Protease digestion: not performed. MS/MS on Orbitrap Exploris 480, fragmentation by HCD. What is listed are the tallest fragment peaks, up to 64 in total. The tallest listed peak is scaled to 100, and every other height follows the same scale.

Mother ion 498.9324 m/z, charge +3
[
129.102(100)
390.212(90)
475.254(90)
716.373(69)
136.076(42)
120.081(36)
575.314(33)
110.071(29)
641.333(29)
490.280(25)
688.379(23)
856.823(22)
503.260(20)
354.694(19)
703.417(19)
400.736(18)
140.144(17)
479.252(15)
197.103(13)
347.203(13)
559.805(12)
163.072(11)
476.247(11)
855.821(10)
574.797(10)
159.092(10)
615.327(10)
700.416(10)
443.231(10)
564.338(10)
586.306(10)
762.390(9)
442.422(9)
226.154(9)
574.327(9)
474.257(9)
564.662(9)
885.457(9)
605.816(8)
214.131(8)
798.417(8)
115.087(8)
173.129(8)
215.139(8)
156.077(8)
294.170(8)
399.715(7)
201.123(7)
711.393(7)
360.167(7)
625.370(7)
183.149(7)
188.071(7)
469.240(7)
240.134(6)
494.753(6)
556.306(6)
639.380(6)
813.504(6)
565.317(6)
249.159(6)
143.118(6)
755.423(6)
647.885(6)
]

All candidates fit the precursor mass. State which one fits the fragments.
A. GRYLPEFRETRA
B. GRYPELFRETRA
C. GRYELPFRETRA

A, namely GRYLPEFRETRA. For the b and y ions, the match counts are 11 for A, 8 for B and 8 for C.

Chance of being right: 0.99
Annotated peaks: y6²⁺ at 390.212, b6 at 716.373, Y immonium at 136.076, F immonium at 120.081, y10²⁺ at 641.333, b4 at 490.280, a6 at 688.379, y8²⁺ at 503.260, b2-NH3 at 197.103, y3 at 347.203, y9²⁺ at 559.805, y4 at 476.247, b9²⁺ at 574.797, y5-NH3 at 615.327, y6-NH3 at 762.390, b2 at 214.131, b5²⁺ at 294.170, b3-NH3 at 360.167